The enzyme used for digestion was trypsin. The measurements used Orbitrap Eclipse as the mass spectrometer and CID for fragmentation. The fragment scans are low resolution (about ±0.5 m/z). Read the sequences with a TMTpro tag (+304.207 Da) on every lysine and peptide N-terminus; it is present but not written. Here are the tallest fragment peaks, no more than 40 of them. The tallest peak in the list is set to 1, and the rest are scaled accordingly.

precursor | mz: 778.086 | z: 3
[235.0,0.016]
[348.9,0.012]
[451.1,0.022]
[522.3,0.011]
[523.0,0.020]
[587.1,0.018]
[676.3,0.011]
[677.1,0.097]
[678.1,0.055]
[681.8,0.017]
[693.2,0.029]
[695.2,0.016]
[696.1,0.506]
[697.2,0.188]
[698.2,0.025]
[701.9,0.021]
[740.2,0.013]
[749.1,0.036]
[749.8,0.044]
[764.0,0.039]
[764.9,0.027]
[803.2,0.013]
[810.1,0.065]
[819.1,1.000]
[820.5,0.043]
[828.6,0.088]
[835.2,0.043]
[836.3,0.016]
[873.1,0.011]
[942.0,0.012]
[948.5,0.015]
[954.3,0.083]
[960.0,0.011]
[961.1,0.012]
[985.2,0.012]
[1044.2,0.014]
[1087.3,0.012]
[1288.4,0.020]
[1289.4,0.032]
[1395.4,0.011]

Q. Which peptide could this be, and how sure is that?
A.
  YIDPHNPDQLASPEK (prob. 99%)

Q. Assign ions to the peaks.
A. y1 451.1 | y3 677.1 | y5 835.2 | y9 1288.4 | y10^2+ 701.9 | b3 696.1 | b6^2+ 523.0 | b10^2+ 749.1 | b12^2+ 828.6 | y12^2+ or b12-H2O^2+ 819.1 | b3 isotope 697.2 | y5 isotope 836.3

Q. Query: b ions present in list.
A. b3, b6, b10 and b12.

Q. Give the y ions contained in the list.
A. y1, y3, y5, y9 and y10.

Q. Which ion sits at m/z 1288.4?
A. The ion y9 gives the peak at m/z 1288.4; it corresponds to the last 9 residues (PDQLASPEK), charge 1+.

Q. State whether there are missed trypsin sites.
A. Zero.